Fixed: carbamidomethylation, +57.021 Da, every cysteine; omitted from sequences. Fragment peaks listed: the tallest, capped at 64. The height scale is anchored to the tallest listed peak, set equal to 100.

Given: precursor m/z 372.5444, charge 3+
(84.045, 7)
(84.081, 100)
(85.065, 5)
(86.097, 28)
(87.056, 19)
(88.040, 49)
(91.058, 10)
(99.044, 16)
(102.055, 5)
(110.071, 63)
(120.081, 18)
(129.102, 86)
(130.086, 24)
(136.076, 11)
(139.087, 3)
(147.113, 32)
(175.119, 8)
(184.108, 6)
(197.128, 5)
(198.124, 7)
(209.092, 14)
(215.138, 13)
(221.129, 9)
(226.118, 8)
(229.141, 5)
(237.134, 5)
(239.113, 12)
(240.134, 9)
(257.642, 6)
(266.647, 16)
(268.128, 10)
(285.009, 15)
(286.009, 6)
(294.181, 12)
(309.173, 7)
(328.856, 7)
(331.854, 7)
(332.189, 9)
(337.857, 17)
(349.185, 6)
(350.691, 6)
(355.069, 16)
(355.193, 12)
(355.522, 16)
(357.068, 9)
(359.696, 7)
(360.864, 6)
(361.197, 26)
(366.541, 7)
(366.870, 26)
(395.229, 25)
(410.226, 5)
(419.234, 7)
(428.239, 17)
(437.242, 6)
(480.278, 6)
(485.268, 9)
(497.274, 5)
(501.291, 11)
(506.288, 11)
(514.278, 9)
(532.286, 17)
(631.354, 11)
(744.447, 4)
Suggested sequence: NKEIVHTFK 0.99
Mods: none | Elemental formula: C51H82N14O14 | Calculated mass: 1114.6135 Da | Precursor error: -1.9 ppm | Backbone bonds with an ion: 8 of 8 | Observed mass: 1114.611 Da | Residues the ladder does not order: none
Fragment matches: 84.045 [immonium E-H2O], 84.081 [immonium K-NH3], 86.097 [immonium L/I], 87.056 [a1], 102.055 [immonium E], 110.071 [immonium H], 120.081 [immonium F], 129.102 [y1-H2O], 130.086 [y1-NH3], 147.113 [y1], 226.118 [b2-NH3], 237.134 [VH internal], 239.113 [HT internal], 257.642 [y4-H2O 2+], 266.647 [y4 2+], 294.181 [y2], 361.197 [b6 2+], 366.541 [precursor-H2O 3+], 366.870 [precursor-NH3 3+], 395.229 [y3], 428.239 [y7-H2O 2+], 437.242 [y7 2+], 485.268 [b4], 501.291 [y8 2+], 514.278 [y4-H2O], 532.286 [y4], 631.354 [y5], 744.447 [y6]

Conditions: Material from Homo sapiens was analysed. Sample details: method: label-free. Digestion protease: trypsin. Dissociation method: HCD.